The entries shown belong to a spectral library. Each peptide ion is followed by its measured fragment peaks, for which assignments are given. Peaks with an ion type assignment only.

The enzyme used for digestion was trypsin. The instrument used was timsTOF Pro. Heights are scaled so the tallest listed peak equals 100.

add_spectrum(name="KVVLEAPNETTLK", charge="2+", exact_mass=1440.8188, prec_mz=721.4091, msms=[(228.171,14,"b2"),(309.224,19,"b3-H2O"),(441.265,14,"VVLE internal"),(462.283,27,"y4"),(532.286,27,"b10-H2O++"),(569.369,18,"b5"),(583.314,14,"b11-NH3++"),(591.332,22,"y5"),(640.398,31,"b6"),(802.422,100,"y7"),(873.459,40,"y8"),(1002.500,67,"y9"),(1115.576,50,"y10"),(1214.648,28,"y11"),(1313.716,14,"y12"),(1314.721,16,"y12 isotope")])
Confidence: 99%

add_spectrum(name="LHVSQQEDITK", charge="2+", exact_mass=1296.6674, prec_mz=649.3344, msms=[(223.152,10,"a2"),(251.147,36,"b2"),(350.215,44,"b3"),(469.215,6,"b8++"),(476.268,16,"y4"),(565.299,4,"b5"),(576.286,8,"b10++"),(583.795,8,"y10-H2O++"),(592.792,67,"y10++"),(605.300,9,"y5"),(640.828,9,"prec-NH3++"),(693.361,15,"b6"),(733.359,20,"y6"),(822.395,10,"b7"),(861.422,5,"y7"),(930.444,7,"y8-H2O"),(937.425,26,"b8"),(948.454,75,"y8"),(1047.518,100,"y9"),(1050.514,19,"b9")])
Confidence: 99%

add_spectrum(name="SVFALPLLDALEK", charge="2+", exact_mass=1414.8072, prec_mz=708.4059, msms=[(316.159,10,"b3-H2O"),(332.191,7,"FAL internal"),(334.172,37,"b3"),(405.206,30,"b4"),(449.760,10,"y8++"),(506.298,7,"y9++"),(518.289,9,"b5"),(575.296,5,"y5"),(615.338,7,"b6"),(623.366,8,"PLLDAL internal"),(688.382,11,"y6"),(801.473,13,"y7"),(898.513,100,"y8"),(1011.592,7,"y9"),(1082.635,12,"y10")])
Confidence: 99%